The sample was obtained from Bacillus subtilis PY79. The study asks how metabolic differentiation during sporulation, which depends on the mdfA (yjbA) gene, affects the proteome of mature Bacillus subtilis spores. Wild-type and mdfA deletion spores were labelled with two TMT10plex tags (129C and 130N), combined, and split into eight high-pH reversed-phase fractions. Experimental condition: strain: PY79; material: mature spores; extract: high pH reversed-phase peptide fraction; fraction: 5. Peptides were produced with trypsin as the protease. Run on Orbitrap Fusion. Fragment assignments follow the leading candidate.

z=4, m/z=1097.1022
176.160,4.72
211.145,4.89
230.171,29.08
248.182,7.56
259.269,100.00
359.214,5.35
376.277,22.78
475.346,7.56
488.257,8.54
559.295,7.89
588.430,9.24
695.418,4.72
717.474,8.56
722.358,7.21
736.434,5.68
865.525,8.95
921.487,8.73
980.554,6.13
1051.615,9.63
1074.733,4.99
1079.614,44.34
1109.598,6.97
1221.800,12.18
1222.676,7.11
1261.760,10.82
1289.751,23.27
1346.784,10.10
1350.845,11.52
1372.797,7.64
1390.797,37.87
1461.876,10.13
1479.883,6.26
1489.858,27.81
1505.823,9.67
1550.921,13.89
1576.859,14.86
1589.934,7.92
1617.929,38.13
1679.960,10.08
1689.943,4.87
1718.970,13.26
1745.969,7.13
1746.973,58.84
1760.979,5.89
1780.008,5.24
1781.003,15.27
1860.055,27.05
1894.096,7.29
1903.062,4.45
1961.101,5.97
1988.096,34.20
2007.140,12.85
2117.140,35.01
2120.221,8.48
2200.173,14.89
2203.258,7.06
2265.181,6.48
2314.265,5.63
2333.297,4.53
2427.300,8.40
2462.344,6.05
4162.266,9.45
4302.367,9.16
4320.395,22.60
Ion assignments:
y1 +K[+229.1629] 376.277
y2 +V 475.346
y3 +L 588.430
y4 +E 717.474
y5 +K[+229.1629] 1074.733
y6 +F 1221.800
y7 +E 1350.845
y8 +E 1479.883
y9 +A 1550.921
y10 +E 1679.960
y11 +T 1781.003
y12 +I 1894.096
b1 +[+229.1629]-E 359.214
b2 +E 488.257
b3 +A 559.295
b4 +Y 722.358
b5 +K[+229.1629] 1079.614
b7 +PL 1289.751
b8 +T 1390.797
b9 +V 1489.858
b10 +Q 1617.929
b11 +E 1746.973
b12 +L 1860.055
b15 +EEM[+15.9949] 2265.181
y8-H2O 1461.876
y16-CH4SO 2333.297
y17-CH4SO 2462.344
b8-H2O 1372.797
b9-H2O^2+ 736.434
b16-CH4SO 2314.265
a5 1051.615
a7 1261.760
a10 1589.934
a11 1718.970
internal-PL 211.145
tag ion 230.171
Candidates:
1. [+229.1629]-EEAYK[+229.1629]PLTVQELEEM[+15.9949]LNITEAEEFK[+229.1629]ELVK[+229.1629] (confidence 99%)
Modified residues: a TMT 6/10/11-plex tag on the N-terminus, a TMT 6/10/11-plex tag on K5, oxidation on M15, a TMT 6/10/11-plex tag on K25 and a TMT 6/10/11-plex tag on K29 | Elemental formula: C186[13C]16H326N38[15N]4O62S | Theoretical neutral mass: 4384.3787 Da | Bond coverage: 24 of 28 | Source protein: Ribonuclease R (rnr, O32231) | Residues: 16-44 | Neutral mass: 4384.380 Da